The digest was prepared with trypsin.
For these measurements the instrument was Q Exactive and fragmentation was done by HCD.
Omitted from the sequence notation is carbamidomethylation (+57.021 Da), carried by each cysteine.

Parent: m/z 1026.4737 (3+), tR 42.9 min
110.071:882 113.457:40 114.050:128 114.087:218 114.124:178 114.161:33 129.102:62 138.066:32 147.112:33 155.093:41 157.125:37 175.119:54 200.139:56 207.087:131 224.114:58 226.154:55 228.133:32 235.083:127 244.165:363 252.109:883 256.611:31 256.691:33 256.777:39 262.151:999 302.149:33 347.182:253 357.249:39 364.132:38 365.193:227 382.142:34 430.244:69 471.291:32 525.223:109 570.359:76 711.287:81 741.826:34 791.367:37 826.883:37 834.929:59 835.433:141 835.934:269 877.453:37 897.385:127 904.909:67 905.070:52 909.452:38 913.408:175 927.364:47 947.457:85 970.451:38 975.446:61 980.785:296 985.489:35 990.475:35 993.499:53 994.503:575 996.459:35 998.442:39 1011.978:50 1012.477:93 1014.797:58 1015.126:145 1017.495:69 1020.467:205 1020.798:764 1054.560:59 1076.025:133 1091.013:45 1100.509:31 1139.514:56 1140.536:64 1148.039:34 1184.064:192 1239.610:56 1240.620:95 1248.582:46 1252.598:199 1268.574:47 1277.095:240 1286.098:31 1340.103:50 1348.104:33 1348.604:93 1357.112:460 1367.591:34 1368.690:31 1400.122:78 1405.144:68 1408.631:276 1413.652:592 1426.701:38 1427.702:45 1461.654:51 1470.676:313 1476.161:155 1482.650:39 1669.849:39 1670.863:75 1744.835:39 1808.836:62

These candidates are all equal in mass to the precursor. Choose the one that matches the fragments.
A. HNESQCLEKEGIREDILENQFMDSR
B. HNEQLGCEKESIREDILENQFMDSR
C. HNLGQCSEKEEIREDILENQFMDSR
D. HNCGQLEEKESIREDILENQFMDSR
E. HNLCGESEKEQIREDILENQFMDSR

The peptide is HNLCGESEKEQIREDILENQFMDSR (E). Matched b and y ions: 14 for A, 14 for B, 17 for C, 15 for D and 25 for E.

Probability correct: 0.99
Ions assigned: 175.119 (y1) | 262.151 (y2) | 897.385 (y7) | 1139.514 (y9) | 1252.598 (y10) | 826.883 (y13²⁺) | 947.457 (y15²⁺) | 1011.978 (y16²⁺) | 1076.025 (y17²⁺) | 1184.064 (y19²⁺) | 1248.582 (y20²⁺) | 1277.095 (y21²⁺) | 1357.112 (y22²⁺) | 905.070 (y22³⁺) | 1413.652 (y23²⁺) | 1470.676 (y24²⁺) | 980.785 (y24³⁺) | 252.109 (b2) | 365.193 (b3) | 525.223 (b4) | 711.287 (b6) | 927.364 (b8) | 791.367 (b13²⁺) | 913.408 (b15²⁺) | 1091.013 (b18²⁺) | 1148.039 (b19²⁺) | 1408.631 (b23²⁺) | 1268.574 (y21-NH3²⁺) | 1348.104 (y22-H2O²⁺) | 1348.604 (y22-NH3²⁺) | 1405.144 (y23-NH3²⁺) | 235.083 (b2-NH3) | 347.182 (b3-H2O) | 1017.495 (b17-H2O²⁺) | 1400.122 (b23-NH3²⁺) | 224.114 (a2) | 1020.467 (p-H2O³⁺) | 1020.798 (p-NH3³⁺) | 200.139 (internal NL-CO) | 228.133 (internal NL) | 110.071 (imm H) | 1012.477 (y16²⁺+i)
Likely interfering peptide: FSM(ox)PGFKGEGPDVDVNLPK (2+), giving 147.112 (y1) | 244.165 (y2) | 357.249 (y3) | 382.142 (b3) | 471.291 (y4) | 570.359 (y5)